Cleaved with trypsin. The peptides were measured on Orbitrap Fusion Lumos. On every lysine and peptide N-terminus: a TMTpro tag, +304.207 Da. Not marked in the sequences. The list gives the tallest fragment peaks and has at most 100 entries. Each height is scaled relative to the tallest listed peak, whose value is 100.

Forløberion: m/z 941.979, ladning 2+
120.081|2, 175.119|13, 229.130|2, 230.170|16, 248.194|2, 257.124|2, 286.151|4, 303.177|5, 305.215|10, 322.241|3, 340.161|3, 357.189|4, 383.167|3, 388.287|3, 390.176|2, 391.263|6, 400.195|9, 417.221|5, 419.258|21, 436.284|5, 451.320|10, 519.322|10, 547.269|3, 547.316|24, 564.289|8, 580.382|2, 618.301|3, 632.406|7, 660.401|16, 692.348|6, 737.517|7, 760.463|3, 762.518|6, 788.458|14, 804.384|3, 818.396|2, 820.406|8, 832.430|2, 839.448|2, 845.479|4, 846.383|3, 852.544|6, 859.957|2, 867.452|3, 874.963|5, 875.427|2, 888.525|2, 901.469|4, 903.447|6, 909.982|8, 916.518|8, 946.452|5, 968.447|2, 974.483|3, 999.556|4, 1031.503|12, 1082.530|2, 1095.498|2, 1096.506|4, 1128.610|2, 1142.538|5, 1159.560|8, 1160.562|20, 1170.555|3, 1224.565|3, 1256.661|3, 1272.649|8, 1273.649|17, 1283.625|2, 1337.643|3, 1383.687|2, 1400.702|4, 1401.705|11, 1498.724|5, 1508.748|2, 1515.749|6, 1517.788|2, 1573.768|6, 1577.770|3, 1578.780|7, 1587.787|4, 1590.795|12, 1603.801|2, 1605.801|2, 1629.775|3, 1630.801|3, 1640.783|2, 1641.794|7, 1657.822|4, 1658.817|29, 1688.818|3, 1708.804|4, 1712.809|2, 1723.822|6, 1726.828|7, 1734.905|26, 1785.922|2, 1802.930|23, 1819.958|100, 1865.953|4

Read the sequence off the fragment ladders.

The precursor sits at m/z 941.979 with charge 2+, so the neutral mass is 1881.943 Da.

y ions read from the C-terminal end; the starting point is water plus a proton (19.018):
y1 175.119: +156.101 = R
y2 303.177: +128.058 = Q
y3 417.221: +114.044 = N
y4 564.289: +147.068 = F
y5 692.348: +128.059 = Q
y6 820.406: +128.058 = Q
y? 1095.498: +275.092 = a gap, perhaps M(+15.99) + Q
Going from the last y ion to the whole peptide (MH+): 787.45 = an open gap

Reading from the N-terminal end, the b series starts at a proton (1.007):
b1 419.258: +418.251 = N with the terminal +304.21
b2 547.316: +128.058 = Q
b3 660.401: +113.085 = L/I
b4 788.458: +128.057 = Q
b5 845.479: +57.021 = G
b6 916.518: +71.039 = A

Joining the ladders at b 916.518 and y 820.406: 147.03 = M(+15.99)

The assignment is NQLQGAM[+15.9949]QQFNQR, and calculation gives its mass as 1881.944 Da. Telling L from I takes more than these masses.

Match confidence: 99%
Peak assignments: 175.12 -> y1+, 303.18 -> y2+, 417.22 -> y3+, 564.29 -> y4+, 692.35 -> y5+, 820.41 -> y6+, 1095.50 -> y9+, 419.26 -> b1+, 547.32 -> b2+, 660.40 -> b3+, 788.46 -> b4+, 845.48 -> b5+, 916.52 -> b6+, 286.15 -> y2-NH3+, 400.20 -> y3-NH3+, 903.45 -> y7-CH4SO+, 974.48 -> y8-CH4SO+, 1031.50 -> y9-CH4SO+, 1159.56 -> y10-CH4SO+, 1272.65 -> y11-CH4SO+, 1400.70 -> y12-CH4SO+, 999.56 -> b7-CH4SO+, 391.26 -> a1+, 519.32 -> a2+, 632.41 -> a3+, 760.46 -> a4+, 888.53 -> a6+, 909.98 -> prec-CH4SO++, 257.12 -> QGA internal, 390.18 -> QFN internal, 120.08 -> imm F, 305.22 -> cleaved tag